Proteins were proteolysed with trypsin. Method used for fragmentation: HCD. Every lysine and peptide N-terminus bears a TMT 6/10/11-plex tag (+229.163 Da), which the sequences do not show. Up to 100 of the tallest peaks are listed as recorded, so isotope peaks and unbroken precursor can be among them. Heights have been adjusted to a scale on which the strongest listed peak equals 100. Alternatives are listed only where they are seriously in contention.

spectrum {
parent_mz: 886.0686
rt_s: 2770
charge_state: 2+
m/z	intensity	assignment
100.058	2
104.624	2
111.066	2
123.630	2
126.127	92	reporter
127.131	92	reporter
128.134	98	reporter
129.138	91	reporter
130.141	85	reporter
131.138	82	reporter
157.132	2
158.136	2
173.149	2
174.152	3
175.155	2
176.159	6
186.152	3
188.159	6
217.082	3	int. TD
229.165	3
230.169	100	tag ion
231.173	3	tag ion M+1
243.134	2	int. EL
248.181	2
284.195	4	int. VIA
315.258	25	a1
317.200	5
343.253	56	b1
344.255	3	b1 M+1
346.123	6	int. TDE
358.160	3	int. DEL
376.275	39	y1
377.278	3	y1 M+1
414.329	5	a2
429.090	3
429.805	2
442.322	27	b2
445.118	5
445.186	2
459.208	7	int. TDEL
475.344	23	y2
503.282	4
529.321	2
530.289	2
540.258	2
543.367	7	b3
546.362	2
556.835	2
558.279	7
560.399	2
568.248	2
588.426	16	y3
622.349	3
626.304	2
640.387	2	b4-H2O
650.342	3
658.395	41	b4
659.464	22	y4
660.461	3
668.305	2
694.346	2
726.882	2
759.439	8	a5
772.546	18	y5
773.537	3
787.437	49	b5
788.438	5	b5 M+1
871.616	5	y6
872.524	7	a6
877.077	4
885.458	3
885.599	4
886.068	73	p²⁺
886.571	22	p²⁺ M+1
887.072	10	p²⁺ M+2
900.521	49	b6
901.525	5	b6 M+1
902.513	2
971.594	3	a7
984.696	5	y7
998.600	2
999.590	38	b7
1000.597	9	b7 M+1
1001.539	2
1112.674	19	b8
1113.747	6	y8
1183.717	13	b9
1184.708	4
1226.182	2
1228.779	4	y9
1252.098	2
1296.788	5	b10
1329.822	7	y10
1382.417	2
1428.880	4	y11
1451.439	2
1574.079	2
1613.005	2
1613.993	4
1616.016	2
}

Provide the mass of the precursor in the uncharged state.
1770.123 Da [(m/z − 1.00728) × 2].

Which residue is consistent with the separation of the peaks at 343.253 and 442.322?
The gap is 99.069, which matches valine (V), residue mass 99.068.

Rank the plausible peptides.
1. LVTDELVIALVK, 0.90